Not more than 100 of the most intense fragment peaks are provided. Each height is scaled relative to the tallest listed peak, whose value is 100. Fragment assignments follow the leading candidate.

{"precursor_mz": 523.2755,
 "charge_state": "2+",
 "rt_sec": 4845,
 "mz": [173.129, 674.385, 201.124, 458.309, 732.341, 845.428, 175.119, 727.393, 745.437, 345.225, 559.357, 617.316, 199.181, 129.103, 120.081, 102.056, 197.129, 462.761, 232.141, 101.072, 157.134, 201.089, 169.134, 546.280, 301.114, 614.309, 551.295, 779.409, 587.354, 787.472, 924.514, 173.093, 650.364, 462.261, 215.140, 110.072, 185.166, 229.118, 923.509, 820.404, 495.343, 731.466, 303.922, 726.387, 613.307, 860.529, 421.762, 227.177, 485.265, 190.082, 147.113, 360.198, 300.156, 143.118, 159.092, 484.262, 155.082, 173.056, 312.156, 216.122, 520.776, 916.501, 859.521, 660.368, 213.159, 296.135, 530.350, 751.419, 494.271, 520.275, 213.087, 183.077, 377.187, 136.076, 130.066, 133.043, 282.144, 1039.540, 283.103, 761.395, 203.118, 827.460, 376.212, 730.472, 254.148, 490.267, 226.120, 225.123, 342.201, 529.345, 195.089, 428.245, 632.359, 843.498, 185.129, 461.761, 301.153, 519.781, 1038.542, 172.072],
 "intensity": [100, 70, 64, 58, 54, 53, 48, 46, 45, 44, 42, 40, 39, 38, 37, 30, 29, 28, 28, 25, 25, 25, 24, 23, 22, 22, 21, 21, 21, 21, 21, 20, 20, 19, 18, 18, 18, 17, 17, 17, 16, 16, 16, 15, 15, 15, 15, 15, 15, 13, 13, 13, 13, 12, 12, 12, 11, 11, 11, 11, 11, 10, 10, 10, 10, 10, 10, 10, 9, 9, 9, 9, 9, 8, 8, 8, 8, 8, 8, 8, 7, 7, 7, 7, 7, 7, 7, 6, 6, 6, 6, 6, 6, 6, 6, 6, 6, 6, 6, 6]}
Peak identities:
ion	m/z
y1+ +R	175.12
y2+ +G	232.14
y3+ +Q	360.20
y4+ +W	546.28
y5+ +A	617.32
y6+ +D	732.34
y7+ +L	845.43
b2+ +SL	201.12
a2+	173.13
internal LDA	300.16
internal LLD	342.20
immonium Q	101.07
immonium W	159.09
Top hit: SLLDAWQGR
Certainty: secure
Monoisotopic mass: 1044.5352 Da | Mass error: +1.2 ppm | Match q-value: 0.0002 | From protein: Myeloid differentiation primary response protein MyD88 (Myd88, P22366) | Residues: 73-81 | Taxon: Mus musculus | Measured neutral mass: 1044.536 Da | Residues the ladder does not order: S1-L2

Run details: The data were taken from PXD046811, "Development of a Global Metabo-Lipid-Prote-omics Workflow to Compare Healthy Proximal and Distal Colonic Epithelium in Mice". Sample species: Mus musculus. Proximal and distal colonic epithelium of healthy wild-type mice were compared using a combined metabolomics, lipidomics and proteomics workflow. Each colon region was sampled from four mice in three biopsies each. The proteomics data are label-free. enzyme=trypsin. Acquired on Q Exactive HF-X with HCD.